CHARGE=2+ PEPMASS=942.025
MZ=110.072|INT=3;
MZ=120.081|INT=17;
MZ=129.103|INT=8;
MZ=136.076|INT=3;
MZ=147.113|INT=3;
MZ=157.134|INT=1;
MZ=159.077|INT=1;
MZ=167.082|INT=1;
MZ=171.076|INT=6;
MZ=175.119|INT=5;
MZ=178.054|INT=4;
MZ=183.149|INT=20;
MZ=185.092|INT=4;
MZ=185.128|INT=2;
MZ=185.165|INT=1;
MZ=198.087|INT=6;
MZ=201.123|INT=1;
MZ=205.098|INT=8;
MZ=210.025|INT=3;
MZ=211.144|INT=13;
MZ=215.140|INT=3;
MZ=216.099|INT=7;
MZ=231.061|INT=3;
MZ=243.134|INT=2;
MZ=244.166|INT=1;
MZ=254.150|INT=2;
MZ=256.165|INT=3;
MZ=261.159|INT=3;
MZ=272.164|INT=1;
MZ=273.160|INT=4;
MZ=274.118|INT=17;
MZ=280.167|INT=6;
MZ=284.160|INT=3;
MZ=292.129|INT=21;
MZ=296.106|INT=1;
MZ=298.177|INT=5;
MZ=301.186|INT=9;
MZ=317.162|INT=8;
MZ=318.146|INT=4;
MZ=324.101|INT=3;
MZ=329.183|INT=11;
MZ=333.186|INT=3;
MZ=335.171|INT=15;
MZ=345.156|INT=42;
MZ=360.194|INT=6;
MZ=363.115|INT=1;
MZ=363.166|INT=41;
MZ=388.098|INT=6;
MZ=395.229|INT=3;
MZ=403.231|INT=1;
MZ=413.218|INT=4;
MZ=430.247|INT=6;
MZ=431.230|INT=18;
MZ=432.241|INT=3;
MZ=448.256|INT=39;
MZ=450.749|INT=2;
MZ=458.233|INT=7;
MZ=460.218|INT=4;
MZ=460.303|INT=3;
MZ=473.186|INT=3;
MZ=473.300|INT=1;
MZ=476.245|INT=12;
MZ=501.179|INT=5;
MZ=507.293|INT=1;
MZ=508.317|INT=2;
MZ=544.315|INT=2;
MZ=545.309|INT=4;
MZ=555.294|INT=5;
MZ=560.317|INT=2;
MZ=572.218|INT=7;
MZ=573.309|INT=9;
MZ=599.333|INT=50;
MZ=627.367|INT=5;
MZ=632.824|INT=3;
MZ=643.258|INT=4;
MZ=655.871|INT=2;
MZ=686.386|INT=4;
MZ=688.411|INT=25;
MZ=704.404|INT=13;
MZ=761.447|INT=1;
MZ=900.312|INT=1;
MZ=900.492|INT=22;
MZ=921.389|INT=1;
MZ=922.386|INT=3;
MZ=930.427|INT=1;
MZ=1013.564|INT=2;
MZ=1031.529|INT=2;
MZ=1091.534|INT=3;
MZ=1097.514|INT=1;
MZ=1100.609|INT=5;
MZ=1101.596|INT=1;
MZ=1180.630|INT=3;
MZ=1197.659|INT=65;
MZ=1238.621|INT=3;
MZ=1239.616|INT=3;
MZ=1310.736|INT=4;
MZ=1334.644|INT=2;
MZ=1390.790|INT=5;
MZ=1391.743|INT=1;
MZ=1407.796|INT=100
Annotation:
175.119: y1
333.186: y3
560.317: y5
688.411: y6
900.492: y8
1013.564: y9
507.293: y9++
1100.609: y10
1197.659: y11
599.333: y11++
1310.736: y12
655.871: y12++
1407.796: y13
704.404: y13++
205.098: b2
292.129: b3
363.166: b4
476.245: b5
573.309: b6
686.386: b7
1180.630: y11-NH3
1390.790: y13-NH3
274.118: b3-H2O
345.156: b4-H2O
458.233: b5-H2O
555.294: b6-H2O
335.171: a4
448.256: a5
545.309: a6
157.134: int AI-CO
159.077: int SA
167.082: int PS-H2O
183.149: int IP-CO
185.092: int PS
185.128: int AI
198.087: int GSA-H2O
201.123: int SL
211.144: int IP
216.099: int GSA
280.167: int IPS-H2O
298.177: int IPS
329.183: int QVT
395.229: int PIPS
120.081: F immonium
Proposed peptides:
1. FGSAIPIPSLPDKQVTGR: 99%
Calculated mass: 1882.0312 Da
Bonds covered: 13 of 17
Protein match: Sorting nexin-9 (SNX9, Q9Y5X1)
Precursor neutral mass: 1882.035 Da

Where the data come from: The sample was prepared from Homo sapiens. The sample: material: colon tissue; method: LC-MS/MS, Q Exactive HF. Digested with trypsin. The fragmentation method was HCD.